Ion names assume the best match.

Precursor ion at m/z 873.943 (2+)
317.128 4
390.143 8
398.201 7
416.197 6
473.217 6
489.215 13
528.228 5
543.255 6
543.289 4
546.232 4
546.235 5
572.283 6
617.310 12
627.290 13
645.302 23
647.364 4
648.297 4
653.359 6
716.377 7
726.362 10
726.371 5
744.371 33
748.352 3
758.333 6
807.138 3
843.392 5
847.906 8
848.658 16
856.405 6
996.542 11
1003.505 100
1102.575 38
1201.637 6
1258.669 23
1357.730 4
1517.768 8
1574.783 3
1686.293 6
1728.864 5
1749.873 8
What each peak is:
| m/z | ion |
|---|---|
| 647.364 | y5 |
| 1003.505 | y8 +PMQ |
| 1102.575 | y9 +V |
| 1201.637 | y10 +V |
| 1258.669 | y11 +G |
| 1357.730 | y12 +V |
| 1517.768 | y13 +C(cam) |
| 1574.783 | y14 +G |
| 390.143 | b4 |
| 489.215 | b5 +V |
| 546.235 | b6 +G |
| 645.302 | b7 +V |
| 744.371 | b8 +V |
| 528.228 | b6-H2O |
| 627.290 | b7-H2O |
| 726.362 | b8-H2O |
| 617.310 | a7 |
| 716.377 | a8 |
| 317.128 | int GC(cam)V |
| 416.197 | int C(cam)VGV |
| 758.333 | int PMQC(cam)LQ |
Best match: TAGC(cam)VGVVPMQC(cam)LQVK
Assignment confidence: 0.99
PTMs: carbamidomethylation on C4 and carbamidomethylation on C12
Matched intensity: 74%
Bonds covered: 8 of 15
Precursor neutral mass: 1745.871 Da
Residues whose order the peaks leave open: T1-A2, P9-Q11, C12-K16

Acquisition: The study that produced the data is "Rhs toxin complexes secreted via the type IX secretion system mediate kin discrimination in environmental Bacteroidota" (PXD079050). Sample origin: Chryseobacterium nematophagum. Protease for the digest: trypsin. The data come from timsTOF HT.